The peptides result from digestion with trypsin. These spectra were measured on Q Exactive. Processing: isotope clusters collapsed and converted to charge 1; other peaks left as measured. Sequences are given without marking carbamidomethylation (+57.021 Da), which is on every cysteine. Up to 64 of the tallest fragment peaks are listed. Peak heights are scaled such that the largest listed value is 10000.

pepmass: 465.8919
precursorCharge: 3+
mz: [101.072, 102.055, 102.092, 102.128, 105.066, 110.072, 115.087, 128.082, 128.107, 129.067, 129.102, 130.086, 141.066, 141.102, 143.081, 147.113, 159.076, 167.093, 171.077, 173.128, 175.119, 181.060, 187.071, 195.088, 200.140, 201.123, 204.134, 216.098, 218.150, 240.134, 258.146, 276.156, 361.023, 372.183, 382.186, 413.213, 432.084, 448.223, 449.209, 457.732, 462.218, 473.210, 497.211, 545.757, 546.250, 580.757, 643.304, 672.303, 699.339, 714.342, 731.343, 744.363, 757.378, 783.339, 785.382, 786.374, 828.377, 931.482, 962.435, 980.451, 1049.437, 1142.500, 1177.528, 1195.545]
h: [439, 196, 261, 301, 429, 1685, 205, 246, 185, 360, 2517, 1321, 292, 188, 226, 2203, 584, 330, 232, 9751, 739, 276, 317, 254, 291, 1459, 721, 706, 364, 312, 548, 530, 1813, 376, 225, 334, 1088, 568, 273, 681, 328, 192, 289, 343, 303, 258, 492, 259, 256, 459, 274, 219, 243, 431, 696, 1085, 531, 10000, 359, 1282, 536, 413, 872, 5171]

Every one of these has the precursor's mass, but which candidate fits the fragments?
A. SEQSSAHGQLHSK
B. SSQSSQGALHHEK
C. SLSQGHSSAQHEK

Answer: C
b and y ions that find a matching peak: 1 for A, 3 for B and 9 for C.

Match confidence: almost certain
Fragment annotation:
  101.072 imm. Q
  102.055 imm. E
  110.072 imm. H
  129.102 y1-18
  130.086 y1-17
  141.066 int. SA-18
  147.113 y1
  159.076 int. SA
  167.093 int. GH-28
  173.128 a2
  195.088 int. GH
  201.123 b2
  216.098 int. SQ
  258.146 y2-18
  276.156 y2
  413.213 y3
  462.218 y8^2
  545.757 y10-18^2
  546.250 y10-17^2
  699.339 y6
  786.374 y7
  962.435 y9-18
  980.451 y9
  1177.528 y11-18
  1195.545 y11